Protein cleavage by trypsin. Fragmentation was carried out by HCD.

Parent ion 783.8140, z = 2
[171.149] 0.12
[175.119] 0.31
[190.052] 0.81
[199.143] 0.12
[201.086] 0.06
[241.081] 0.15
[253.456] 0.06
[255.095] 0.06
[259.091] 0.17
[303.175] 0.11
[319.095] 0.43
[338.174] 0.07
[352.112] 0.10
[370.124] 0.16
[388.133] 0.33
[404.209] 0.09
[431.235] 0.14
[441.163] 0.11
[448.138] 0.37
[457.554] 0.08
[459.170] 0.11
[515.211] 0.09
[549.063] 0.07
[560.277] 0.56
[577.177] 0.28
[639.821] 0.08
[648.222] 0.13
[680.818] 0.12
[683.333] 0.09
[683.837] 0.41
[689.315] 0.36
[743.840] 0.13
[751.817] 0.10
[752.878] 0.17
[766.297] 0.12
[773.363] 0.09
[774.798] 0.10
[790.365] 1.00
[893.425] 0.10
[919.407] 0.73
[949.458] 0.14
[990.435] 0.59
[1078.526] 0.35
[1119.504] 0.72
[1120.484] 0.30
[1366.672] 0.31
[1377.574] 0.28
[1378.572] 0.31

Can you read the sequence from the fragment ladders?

The precursor's neutral mass is 1565.613 Da, given m/z 783.8140 and charge 2+.

y series | from C-terminus | start H2O + H+ (19.018):
y1 175.119: +156.101 = R
y2 303.175: +128.056 = Q
y3 431.235: +128.060 = Q
y4 560.277: +129.042 = E
y5 689.315: +129.038 = E
y6 790.365: +101.050 = T
y7 919.407: +129.042 = E
y8 990.435: +71.028 = A
y(n) 1377.574: +387.139 = an unassigned stretch
Subtract the last y ion from the whole peptide (MH+): 189.05 = M(+15.99) with the terminal +42.01

b series, read from the N-terminus, beginning at a proton (1.007):
b1 190.052: +189.045 = M(+15.99) with the terminal +42.01
b2 319.095: +129.043 = E
b3 448.138: +129.043 = E
b4 577.177: +129.039 = E
b5 648.222: +71.045 = A

The peptide assignment is [+42.0106]-M[+15.9949]EEEAETEEQQR, for which the calculated mass is 1565.615 Da.

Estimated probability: 99%
Ions assigned: y1 = 175.119, b1 = 190.052, int EA = 201.086, int EE-H2O = 241.081, b2-CH4SO = 255.095, int EE = 259.091, y2 = 303.175, b2 = 319.095, int EEE-H2O = 370.124, int EEE = 388.133, y3 = 431.235, b3 = 448.138, int EEEA = 459.170, int EEQQ = 515.211, y4 = 560.277, b4 = 577.177, b5 = 648.222, y5 = 689.315, precursor-CH4SO++ = 751.817, precursor-H2O++ = 774.798, y6 = 790.365, y7 = 919.407, y8 = 990.435, y9 = 1119.504, y11 = 1377.574, y11 M+1 = 1378.572